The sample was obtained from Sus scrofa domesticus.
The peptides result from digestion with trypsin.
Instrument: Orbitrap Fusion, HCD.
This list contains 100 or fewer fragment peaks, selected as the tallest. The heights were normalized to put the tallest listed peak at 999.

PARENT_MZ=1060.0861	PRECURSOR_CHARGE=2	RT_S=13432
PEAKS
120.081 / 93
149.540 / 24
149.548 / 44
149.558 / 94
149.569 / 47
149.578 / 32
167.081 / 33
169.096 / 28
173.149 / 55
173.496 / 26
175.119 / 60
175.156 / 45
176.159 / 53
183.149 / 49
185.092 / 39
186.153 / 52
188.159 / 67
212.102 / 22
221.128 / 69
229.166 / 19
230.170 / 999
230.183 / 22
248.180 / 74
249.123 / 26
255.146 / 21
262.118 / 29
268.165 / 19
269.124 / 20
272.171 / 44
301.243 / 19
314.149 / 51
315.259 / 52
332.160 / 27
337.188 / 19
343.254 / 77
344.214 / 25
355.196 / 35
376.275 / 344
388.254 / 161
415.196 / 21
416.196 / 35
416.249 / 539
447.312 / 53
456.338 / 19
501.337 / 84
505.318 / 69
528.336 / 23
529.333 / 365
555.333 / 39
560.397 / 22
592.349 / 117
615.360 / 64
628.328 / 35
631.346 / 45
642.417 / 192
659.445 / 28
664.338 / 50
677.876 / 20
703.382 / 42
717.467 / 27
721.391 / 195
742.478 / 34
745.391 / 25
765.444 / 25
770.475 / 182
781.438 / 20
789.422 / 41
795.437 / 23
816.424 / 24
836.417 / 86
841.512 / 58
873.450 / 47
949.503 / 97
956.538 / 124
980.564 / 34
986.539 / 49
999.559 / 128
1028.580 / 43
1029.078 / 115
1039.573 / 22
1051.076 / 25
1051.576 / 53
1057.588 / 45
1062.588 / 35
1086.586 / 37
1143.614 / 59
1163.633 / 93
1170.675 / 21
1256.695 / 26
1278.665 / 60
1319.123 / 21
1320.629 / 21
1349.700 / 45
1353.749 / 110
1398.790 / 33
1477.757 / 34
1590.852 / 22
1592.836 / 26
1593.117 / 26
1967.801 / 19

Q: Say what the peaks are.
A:
- y(1), 376.275
- y(2), 505.318
- y(3), 592.349
- y(4), 721.391
- y(5), 836.417
- y(6), 949.503
- y(7), 1062.588
- y(8), 1163.633
- y(9), 1278.665
- y(10), 1349.700
- y(11), 1477.757
- y(12), 1590.852
- b(1), 416.249
- b(2), 529.333
- b(3), 642.417
- b(4), 770.475
- b(5), 841.512
- b(6), 956.538
- b(7), 1057.588
- b(8), 1170.675
- b(10), 1398.790
- y(4)-H2O, 703.382
- b(7)-H2O, 1039.573
- a(1), 388.254
- a(2), 501.337
- a(4), 742.478
- prec-H2O 2+, 1051.076
- prec-NH3 2+, 1051.576
- cleaved tag, 230.170

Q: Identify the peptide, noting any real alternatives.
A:
1. [TMT6plex]-WIIQADTLLDESEK[TMT6plex]	99%

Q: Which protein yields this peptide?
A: Dystrophin (DMD, Q5GN48), residues 1690 to 1703; the same sequence is also encoded elsewhere (other genes: 8).

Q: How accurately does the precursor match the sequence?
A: m/z calculated: 1060.0880. Resulting error: -1.8 ppm.

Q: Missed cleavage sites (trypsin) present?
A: No.

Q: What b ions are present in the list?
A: b1, b2, b3, b4, b5, b6, b7, b8 and b10.